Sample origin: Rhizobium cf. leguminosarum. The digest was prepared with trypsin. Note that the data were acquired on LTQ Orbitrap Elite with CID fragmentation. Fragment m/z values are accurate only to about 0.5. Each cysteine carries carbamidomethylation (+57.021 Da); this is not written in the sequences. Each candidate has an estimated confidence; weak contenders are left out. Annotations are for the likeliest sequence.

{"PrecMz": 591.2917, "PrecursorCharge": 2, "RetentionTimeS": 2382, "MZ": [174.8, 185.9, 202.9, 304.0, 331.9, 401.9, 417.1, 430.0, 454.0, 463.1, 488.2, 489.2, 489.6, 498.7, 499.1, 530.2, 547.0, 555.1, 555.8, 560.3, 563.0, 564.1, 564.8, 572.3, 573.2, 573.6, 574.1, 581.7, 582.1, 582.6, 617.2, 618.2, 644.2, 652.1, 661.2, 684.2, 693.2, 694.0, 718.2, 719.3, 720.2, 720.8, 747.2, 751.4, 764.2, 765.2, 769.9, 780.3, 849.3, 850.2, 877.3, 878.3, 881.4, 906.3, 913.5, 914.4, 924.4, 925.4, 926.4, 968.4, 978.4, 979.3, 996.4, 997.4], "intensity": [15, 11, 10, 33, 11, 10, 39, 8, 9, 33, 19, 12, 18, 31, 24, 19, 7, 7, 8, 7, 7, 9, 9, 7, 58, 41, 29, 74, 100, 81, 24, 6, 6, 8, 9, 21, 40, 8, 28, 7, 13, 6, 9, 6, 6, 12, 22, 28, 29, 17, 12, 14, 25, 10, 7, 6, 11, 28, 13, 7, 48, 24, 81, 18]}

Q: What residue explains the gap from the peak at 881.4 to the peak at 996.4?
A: A difference of 115.0 is observed; it matches aspartate (D), residue mass 115.0.

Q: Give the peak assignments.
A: {"174.8": "y1", "304.0": "y2", "417.1": "y3", "530.2": "y4", "693.2": "y5", "780.3": "y6", "881.4": "y7", "996.4": "y8", "498.7": "y8++", "185.9": "b2", "401.9": "b4", "652.1": "b6", "765.2": "b7", "878.3": "b8", "747.2": "b7-H2O", "582.1": "prec-H2O++", "694.0": "y5 isotope", "997.4": "y8 isotope"}

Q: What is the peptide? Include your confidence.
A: GQDTSYLLER
Assignment confidence: 99%

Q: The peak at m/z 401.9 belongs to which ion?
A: The peak at m/z 401.9 is b4: the first 4 residues (GQDT), charge 1+.

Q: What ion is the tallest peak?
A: Peak at m/z 582.1, assigned prec-H2O++: the whole peptide after loss of water.